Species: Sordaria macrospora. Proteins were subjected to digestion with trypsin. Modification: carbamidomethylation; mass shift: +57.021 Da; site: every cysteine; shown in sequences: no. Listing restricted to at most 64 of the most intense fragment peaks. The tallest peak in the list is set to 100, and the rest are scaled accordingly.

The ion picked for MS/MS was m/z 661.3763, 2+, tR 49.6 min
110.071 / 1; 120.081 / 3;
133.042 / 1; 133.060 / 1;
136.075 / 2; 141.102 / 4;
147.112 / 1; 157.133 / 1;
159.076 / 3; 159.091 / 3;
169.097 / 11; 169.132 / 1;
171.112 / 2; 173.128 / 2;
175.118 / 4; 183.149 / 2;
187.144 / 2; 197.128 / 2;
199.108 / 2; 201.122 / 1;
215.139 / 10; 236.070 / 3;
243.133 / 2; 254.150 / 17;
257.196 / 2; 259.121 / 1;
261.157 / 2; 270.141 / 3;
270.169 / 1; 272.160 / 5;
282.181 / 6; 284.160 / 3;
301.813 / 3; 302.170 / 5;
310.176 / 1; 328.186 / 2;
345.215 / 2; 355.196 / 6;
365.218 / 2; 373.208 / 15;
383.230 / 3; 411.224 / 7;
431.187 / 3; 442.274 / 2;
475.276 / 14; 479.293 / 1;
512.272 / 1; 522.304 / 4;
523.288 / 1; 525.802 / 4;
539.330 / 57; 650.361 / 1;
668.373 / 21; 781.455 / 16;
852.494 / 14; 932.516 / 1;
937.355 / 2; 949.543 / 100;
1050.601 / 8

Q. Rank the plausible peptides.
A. ASITPAIEPPAVR
How sure: confident, 99%
Alternatives: none

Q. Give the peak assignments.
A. PA-CO internal (141.102) | b2 (159.076) | PA internal (169.097) | AV internal (171.112) | SI-CO internal (173.128) | y1 (175.118) | IT-CO internal (187.144) | IT-H2O internal (197.128) | TP internal (199.108) | SI internal (201.122) | IT internal (215.139) | IE internal (243.133) | b3-H2O (254.150) | b3 (272.160) | PAI internal (282.181) | SIT-H2O internal (284.160) | SIT internal (302.170) | a4 (345.215) | b4-H2O (355.196) | PPAV internal (365.218) | b4 (373.208) | ITPA internal (383.230) | PAIE internal (411.224) | y4 (442.274) | y9++ (475.276) | y5-NH3 (522.304) | b6-H2O (523.288) | y10++ (525.802) | y5 (539.330) | y6-H2O (650.361) | y6 (668.373) | y7 (781.455) | y8 (852.494) | y9-NH3 (932.516) | y9 (949.543) | y10 (1050.601)

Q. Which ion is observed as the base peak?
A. The ion y9 accounts for m/z 949.543: the last 9 residues (PAIEPPAVR), charge 1+.

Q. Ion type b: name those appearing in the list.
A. b2, b3 and b4.

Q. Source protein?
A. PH domain-containing protein (SMACR_02272, A0A8S8ZEY5), residues 607 to 619.

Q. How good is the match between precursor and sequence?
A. The expected m/z is 661.3774, making the error -1.6 ppm.